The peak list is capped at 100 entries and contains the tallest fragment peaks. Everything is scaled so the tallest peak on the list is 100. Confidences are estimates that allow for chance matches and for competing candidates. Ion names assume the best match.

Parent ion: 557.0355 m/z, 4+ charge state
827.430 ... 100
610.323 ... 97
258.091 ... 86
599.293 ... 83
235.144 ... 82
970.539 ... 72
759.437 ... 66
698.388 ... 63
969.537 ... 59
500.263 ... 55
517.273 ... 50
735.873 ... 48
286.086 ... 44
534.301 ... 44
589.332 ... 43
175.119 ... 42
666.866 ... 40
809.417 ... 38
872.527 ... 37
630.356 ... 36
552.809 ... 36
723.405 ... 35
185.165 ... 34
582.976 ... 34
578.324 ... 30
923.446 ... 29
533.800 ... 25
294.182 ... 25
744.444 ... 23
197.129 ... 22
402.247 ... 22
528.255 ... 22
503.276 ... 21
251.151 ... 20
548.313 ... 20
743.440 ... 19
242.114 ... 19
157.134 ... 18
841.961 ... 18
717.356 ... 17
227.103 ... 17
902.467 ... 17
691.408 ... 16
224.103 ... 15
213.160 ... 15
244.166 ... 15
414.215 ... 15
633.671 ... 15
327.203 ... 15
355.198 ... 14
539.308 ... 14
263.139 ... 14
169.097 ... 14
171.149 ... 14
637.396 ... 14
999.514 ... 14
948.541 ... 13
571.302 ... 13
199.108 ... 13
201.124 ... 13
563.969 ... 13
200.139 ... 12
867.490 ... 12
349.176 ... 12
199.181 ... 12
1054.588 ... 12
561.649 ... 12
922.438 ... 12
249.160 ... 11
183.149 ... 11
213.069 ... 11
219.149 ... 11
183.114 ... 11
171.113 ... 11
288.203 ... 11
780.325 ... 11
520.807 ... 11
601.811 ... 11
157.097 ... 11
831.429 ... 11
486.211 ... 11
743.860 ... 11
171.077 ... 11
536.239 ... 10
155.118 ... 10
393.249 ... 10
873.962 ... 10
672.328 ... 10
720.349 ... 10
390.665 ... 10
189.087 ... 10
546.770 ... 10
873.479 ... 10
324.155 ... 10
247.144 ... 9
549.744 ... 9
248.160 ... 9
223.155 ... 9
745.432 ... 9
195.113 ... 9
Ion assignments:
| m/z | ion |
|---|---|
| 503.276 | y(8)++ |
| 552.809 | y(9)++ +V |
| 610.323 | y(10)++ +D |
| 666.866 | y(11)++ +L |
| 723.405 | y(12)++ +L |
| 563.969 | y(14)+++ +PM[+15.9949] |
| 873.962 | y(15)++ +G |
| 582.976 | y(15)+++ |
| 263.139 | b(2) +YV |
| 536.239 | b(5) +SEG |
| 780.325 | b(7) +PM[+15.9949] |
| 200.139 | y(2)-H2O |
| 201.124 | y(2)-NH3 |
| 520.807 | y(9)-CH4SO++ |
| 578.324 | y(10)-CH4SO++ |
| 601.811 | y(10)-NH3++ |
| 691.408 | y(12)-CH4SO++ |
| 841.961 | y(15)-CH4SO++ |
| 235.144 | a(2) |
Candidate: YVSEGPM[+15.9949]LLDVLM[+15.9949]HRPHAK (very high, 99%)
Theoretical neutral mass: 2224.1133 Da
Error: -0.2 ppm
Intensity explained: 21%
Cleavages seen: 8 of 18
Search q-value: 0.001
Protein's organism: Drosophila melanogaster
Precursor neutral mass: 2224.113 Da
Probable second peptide in the scan: HLYNAPPELLDQVR [z=3] - y(1) 175.119, b(2) 251.151, y(3) 402.247, b(3) 414.215, y(4) 517.273, b(4) 528.255, b(5) 599.293, y(5) 630.356, y(6) 743.440, b(8) 922.438, y(8) 969.537

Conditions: Organism of origin: Drosophila melanogaster. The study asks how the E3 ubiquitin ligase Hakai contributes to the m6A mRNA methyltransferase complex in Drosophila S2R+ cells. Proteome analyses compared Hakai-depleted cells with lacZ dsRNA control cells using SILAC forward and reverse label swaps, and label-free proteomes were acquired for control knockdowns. Sample details: strain: S2R+; material: cells; genotype: control knockdown (lacZ dsRNA). Proteins were cut into peptides with trypsin. Mass spectrometer Q Exactive Plus, fragmentation HCD.